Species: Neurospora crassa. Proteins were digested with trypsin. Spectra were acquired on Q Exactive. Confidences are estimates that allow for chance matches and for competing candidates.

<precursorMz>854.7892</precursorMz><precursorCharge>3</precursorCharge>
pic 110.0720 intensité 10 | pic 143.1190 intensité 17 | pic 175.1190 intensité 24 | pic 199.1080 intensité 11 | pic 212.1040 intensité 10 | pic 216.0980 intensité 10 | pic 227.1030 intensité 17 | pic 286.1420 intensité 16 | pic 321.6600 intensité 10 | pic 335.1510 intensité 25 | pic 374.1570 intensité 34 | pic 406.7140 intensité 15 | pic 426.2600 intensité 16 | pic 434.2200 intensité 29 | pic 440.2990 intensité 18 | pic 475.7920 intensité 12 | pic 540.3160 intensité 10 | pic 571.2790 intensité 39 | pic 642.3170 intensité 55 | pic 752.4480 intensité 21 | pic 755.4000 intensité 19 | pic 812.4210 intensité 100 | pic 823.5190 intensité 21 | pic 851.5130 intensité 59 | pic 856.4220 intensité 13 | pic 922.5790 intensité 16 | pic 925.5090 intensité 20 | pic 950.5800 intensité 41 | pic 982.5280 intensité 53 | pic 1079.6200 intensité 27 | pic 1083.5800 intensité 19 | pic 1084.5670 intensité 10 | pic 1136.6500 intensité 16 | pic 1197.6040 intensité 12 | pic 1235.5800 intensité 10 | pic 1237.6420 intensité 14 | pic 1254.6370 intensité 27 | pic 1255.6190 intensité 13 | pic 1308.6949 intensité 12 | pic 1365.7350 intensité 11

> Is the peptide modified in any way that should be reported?
Yes: carbamidomethylation on C25.

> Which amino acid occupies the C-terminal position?
R, that is, arginine.

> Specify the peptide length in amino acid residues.
Number of residues: 26.

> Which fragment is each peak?
812.4210 = y_7; 851.5130 = b_9; 642.3170 = y_5; 982.5280 = y_9; 950.5800 = b_10; 571.2790 = y_4; 434.2200 = y_3; 1079.6200 = b_11; 1254.6370 = y_12; 335.1510 = y_2; 175.1190 = y_1; 823.5190 = a_9; 752.4480 = b_8; 925.5090 = y_8; 1083.5800 = y_10; 755.4000 = y_6; 440.2990 = b_4; 143.1190 = a_2; 286.1420 = y_4++; 426.2600 = b_9++; 1136.6500 = b_12; 406.7140 = y_7++; 856.4220 = y_17++; 1197.6040 = y_11; 475.7920 = b_10++; 1365.7350 = b_15; 540.3160 = b_11++; 216.0980 = internal NT; 321.6600 = y_5++; 110.0720 = immonium H; 212.1040 = internal PGG

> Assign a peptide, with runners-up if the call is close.
1. GLLRPGGTVVEGTAGNTGIGLAHVC(cam)R [very strong, 99%]

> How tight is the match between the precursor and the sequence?
Calculated m/z 854.7905 implies an error of -1.5 ppm.

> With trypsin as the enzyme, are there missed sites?
Zero missed sites.

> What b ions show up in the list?
b4, b8, b9, b10, b11, b12 and b15.